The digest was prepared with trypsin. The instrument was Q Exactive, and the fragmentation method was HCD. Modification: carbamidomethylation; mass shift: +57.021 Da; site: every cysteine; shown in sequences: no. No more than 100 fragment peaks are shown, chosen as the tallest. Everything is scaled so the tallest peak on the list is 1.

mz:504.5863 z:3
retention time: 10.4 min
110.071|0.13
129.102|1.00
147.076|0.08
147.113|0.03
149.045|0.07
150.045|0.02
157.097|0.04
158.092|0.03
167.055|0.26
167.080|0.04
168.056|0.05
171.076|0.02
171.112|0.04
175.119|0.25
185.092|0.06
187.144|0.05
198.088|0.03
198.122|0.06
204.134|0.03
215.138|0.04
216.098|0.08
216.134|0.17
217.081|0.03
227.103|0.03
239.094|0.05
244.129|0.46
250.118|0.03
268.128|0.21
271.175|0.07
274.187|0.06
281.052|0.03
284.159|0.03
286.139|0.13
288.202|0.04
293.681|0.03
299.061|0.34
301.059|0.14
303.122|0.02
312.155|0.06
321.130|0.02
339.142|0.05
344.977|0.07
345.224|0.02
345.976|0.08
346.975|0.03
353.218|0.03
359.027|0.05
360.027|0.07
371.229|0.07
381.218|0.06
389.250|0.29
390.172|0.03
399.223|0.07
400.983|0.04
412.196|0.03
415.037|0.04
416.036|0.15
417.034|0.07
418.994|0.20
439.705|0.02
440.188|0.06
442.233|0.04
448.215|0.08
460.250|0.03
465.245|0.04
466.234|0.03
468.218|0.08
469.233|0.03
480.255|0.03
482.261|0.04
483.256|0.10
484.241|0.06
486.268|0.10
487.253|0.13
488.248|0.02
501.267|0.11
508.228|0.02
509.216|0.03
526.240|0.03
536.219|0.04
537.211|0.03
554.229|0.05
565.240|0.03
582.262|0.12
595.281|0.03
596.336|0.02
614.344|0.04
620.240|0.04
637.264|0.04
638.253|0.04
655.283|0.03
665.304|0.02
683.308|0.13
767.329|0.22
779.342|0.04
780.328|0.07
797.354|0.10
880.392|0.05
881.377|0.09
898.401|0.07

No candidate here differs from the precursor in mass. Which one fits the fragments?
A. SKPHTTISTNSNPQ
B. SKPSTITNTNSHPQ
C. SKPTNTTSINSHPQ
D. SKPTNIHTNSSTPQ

B, i.e. SKPSTITNTNSHPQ. Count of matched b and y ions: 4 for A, 11 for B, 6 for C and 4 for D.

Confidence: confident
Assignments: 244.129: y2; 268.128: int PST-H2O; 216.134: b2; 286.139: int PST; 683.308: y6; 110.071: imm H; 582.262: y5; 501.267: b5; 483.256: b5-H2O; 797.354: y7; 881.377: y8-NH3; 468.218: y4; 147.076: y1; 780.328: y7-NH3; 898.401: y8; 399.223: int PSTI; 198.122: b2-H2O; 440.188: int TNSH; 484.241: b5-NH3; 880.392: y8-H2O; 339.142: int NSH; 779.342: y7-H2O; 157.097: b3++; 614.344: b6; 390.172: y7-H2O++; 565.240: y5-NH3; 227.103: y2-NH3; 596.336: b6-H2O; 321.130: int NSH-H2O; 665.304: y6-H2O